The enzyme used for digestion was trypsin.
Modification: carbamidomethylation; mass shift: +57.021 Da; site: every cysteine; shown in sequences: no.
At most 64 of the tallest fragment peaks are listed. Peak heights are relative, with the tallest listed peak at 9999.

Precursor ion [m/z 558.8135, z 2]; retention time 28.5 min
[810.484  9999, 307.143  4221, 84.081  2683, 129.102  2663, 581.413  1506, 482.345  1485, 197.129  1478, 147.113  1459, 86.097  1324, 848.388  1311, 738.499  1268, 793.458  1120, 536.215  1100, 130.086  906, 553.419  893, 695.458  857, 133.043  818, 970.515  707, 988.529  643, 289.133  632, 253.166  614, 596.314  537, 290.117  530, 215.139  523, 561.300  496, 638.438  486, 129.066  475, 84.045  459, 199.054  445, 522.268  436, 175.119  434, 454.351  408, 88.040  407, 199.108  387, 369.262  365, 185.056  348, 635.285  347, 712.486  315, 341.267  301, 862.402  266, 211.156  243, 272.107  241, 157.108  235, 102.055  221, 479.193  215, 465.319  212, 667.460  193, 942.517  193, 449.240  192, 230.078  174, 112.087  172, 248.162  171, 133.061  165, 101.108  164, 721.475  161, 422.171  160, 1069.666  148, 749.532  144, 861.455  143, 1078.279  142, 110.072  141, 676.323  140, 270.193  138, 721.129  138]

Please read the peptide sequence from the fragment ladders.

Since the precursor at m/z 558.8135 has charge 2+, its neutral mass is 1115.612 Da.

The y-ion series, read from the C-terminus, with a start of 19.018 (water plus a proton):
y1 147.113: +128.095 = K
y2 307.143: +160.030 = C(+57.02)
y3 422.171: +115.028 = D
y4 479.193: +57.022 = G
y5 536.215: +57.022 = G
y6 635.285: +99.070 = V
y8 861.455: +226.170 = maybe L/I + L/I
MH+ minus the last y ion: 255.16 = a gap that may be R + V (this step gives no order)

b series, read from the N-terminus, beginning at a proton (1.007):
b? 369.262: +368.255 = residues left unassigned
b? 482.345: +113.083 = L/I
b? 581.413: +99.068 = V
b? 638.438: +57.025 = G
b? 695.458: +57.020 = G
b? 810.484: +115.026 = D
b? 970.515: +160.031 = C(+57.02)
MH+ less water exceeds the last b ion by 128.09, corresponding to K

Across the two ladders, b 369.262 to the complement of y 861.455: 113.09 = L/I

Putting the steps together: (255.16 Da)LLVGGDCK. This is not a full sequence. L is written for L/I.

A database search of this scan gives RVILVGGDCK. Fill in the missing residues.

RV accounts for the 255.16 gap (calc. 255.170).
Its calculated mass is 1115.612 Da, and the precursor gives 1115.612.

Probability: 99%
Annotation:
mz,ion
84.081,imm(K-NH3)
86.097,imm(L/I)
88.040,imm(D)
101.108,imm(K)
112.087,imm(R-NH3)
129.102,y1-H2O
130.086,y1-NH3
133.043,imm(C(cam))
147.113,y1
230.078,int GGD
289.133,y2-H2O
290.117,y2-NH3
307.143,y2
341.267,a3
369.262,b3
422.171,y3
454.351,a4
465.319,b4-NH3
479.193,y4
482.345,b4
536.215,y5
553.419,a5
581.413,b5
635.285,y6
638.438,b6
667.460,a7
695.458,b7
793.458,b8-NH3
810.484,b8
861.455,y8
942.517,y9-H2O
970.515,b9